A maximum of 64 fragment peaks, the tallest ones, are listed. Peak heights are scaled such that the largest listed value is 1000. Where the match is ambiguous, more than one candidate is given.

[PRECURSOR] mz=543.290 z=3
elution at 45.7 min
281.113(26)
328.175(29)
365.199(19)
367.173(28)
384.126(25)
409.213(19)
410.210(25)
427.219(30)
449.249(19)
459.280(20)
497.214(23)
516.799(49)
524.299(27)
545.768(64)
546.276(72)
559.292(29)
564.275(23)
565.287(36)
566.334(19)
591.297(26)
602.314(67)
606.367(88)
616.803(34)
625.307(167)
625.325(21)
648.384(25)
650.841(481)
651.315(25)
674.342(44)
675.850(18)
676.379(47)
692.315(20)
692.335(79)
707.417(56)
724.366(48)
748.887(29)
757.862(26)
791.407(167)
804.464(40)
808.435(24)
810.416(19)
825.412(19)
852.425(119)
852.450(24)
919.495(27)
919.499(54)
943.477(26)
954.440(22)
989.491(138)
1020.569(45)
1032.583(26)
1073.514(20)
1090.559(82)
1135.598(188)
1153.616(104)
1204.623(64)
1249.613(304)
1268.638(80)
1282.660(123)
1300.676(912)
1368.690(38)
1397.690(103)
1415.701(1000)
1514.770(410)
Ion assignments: 281.11 = y(2), 384.13 = y(3), 497.21 = y(4), 625.31 = y(5), 724.37 = y(6), 852.43 = y(7), 989.49 = y(8), 545.77 = y(9)²⁺, 602.31 = y(10)²⁺, 1300.68 = y(11), 650.84 = y(11)²⁺, 1415.70 = y(12), 1514.77 = y(13), 566.33 = b(10)²⁺, 1073.51 = y(9)-NH3, 1282.66 = y(11)-H2O, 1397.69 = y(12)-H2O, 748.89 = y(13)-H2O²⁺, 367.17 = int THQ, 427.22 = int DPLT, 449.25 = int PLTH, 676.38 = int PLTHQV
First choice: LVDPLTHQVKICDF
Estimated confidence: 0.50
Runners-up: LVDPLTHQVKLCDF, 0.50
Observed mass: 1626.848 Da

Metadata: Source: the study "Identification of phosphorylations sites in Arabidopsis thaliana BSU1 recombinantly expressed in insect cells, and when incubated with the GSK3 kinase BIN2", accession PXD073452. The material is from Arabidopsis thaliana. Digestion protease: chymotrypsin.